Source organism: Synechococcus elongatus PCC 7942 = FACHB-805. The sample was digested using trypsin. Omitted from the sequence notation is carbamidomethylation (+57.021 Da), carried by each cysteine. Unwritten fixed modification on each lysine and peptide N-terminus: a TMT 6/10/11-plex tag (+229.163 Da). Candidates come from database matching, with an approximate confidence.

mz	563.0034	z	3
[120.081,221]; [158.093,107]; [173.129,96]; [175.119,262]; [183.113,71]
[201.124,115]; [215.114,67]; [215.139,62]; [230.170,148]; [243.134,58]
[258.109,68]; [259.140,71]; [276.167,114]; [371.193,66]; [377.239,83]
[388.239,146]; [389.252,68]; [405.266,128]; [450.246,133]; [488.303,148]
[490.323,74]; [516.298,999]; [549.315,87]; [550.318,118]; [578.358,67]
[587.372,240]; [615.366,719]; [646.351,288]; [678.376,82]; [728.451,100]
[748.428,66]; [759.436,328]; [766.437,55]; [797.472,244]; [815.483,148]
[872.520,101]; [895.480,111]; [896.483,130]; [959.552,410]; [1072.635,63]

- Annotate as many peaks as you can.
  y1 (175.119); y2 (276.167); y3 (389.252); y5 (646.351); y6 (759.436); y7 (872.520); y8 (959.552); y9 (1072.635); b2 (388.239); b3 (516.298); b4 (615.366); b5 (728.451); b6 (815.483); y1-NH3 (158.093); y2-NH3 (259.140); b6-H2O (797.472); a3 (488.303); a4 (587.372); internal-IS-CO (173.129); internal-IS-H2O (183.113); internal-IS (201.124); internal-LT (215.139); internal-LE (243.134); internal-EQ (258.109); internal-LEQ (371.193); tag ion (230.170)

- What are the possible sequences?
    GTQVISLLEQLTR, very high